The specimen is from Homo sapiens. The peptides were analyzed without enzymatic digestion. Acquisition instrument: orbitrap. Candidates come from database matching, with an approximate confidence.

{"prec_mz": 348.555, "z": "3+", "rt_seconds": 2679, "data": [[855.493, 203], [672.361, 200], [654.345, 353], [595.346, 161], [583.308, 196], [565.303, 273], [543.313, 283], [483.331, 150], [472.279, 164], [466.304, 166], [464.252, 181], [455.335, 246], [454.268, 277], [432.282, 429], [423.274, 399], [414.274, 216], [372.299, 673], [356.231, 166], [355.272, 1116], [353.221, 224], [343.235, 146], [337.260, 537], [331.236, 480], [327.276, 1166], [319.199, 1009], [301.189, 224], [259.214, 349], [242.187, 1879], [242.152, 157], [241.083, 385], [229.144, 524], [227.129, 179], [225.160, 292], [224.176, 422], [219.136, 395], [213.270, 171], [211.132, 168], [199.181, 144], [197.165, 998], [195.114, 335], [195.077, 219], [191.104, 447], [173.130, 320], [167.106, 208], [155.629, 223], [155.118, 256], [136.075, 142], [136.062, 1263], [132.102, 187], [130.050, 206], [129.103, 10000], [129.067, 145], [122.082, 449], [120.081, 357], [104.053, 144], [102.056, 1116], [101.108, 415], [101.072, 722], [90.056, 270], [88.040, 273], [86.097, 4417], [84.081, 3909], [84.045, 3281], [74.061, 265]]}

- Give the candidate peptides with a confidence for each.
  KLIQELKTA (99%)

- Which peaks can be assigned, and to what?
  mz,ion
90.056,y1+
191.104,y2+
319.199,y3+
432.282,y4+
242.187,b2+
355.272,b3+
483.331,b4+
301.189,y3-H2O+
414.274,y4-H2O+
543.313,y5-H2O+
672.361,y6-NH3+
224.176,b2-H2O+
225.160,b2-NH3+
337.260,b3-H2O+
466.304,b4-NH3+
595.346,b5-NH3+
101.108,a1+
327.276,a3+
455.335,a4+
343.235,int(LKT)
472.279,int(ELKT)
74.061,imm(T)
84.045,imm(E-H2O)
84.081,imm(K-NH3)
86.097,imm(L/I)
101.072,imm(Q)
102.056,imm(E)

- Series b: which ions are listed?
  b2, b3 and b4.